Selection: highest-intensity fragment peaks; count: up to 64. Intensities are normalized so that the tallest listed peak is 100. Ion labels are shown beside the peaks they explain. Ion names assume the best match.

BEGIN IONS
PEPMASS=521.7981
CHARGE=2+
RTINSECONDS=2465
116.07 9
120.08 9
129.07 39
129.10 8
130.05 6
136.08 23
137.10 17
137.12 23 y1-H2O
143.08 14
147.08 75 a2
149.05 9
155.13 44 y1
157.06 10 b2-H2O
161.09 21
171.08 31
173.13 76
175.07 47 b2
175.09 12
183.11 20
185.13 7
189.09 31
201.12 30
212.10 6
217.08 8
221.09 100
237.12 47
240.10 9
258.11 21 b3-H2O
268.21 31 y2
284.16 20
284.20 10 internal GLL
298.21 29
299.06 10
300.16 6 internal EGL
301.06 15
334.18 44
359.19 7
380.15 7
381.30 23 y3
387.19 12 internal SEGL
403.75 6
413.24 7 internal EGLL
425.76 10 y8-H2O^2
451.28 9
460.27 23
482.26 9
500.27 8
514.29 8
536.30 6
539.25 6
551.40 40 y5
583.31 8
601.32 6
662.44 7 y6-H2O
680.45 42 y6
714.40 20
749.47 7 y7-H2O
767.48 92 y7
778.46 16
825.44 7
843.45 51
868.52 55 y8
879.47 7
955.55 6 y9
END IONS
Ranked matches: {"SSTSEGLLLK[Label:13C(6)15N(2)]": "firm"}
Modifications: a heavy SILAC label on K10 | Formula: C38[13C]6H79N9[15N]2O17 | Theoretical neutral mass: 1041.5797 Da | Share of listed intensity explained: 40% | Bond coverage: 8 of 9 | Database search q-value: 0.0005 | Neutral mass: 1041.582 Da | Order taken from the database: G6-L7

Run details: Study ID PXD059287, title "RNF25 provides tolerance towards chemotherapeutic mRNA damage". Species of origin: Homo sapiens. The study asks how cells tolerate RNA damage caused by the chemotherapeutic nucleoside analogue azacytidine, and identifies RNF25 as a resistance factor and GCN1/GCN2 as mediators of the integrated stress response. Triple-SILAC-labelled HAP1 cells of different genotypes (control AAVS, RNF25, GCN1 or GCN2 knockout) were treated with cytidine or azacytidine for 4 hours. Labels were pooled, and ubiquitylome (diGly) and phosphoproteome enrichments were analysed. Conditions of this sample: strain: HAP1; material: cells; dose: 5 µM; time: 4 hours; extract: diGly (ubiquitin remnant) peptide enrichment. Digested with trypsin. Tandem mass spectra were obtained on Q Exactive Plus by means of HCD fragmentation.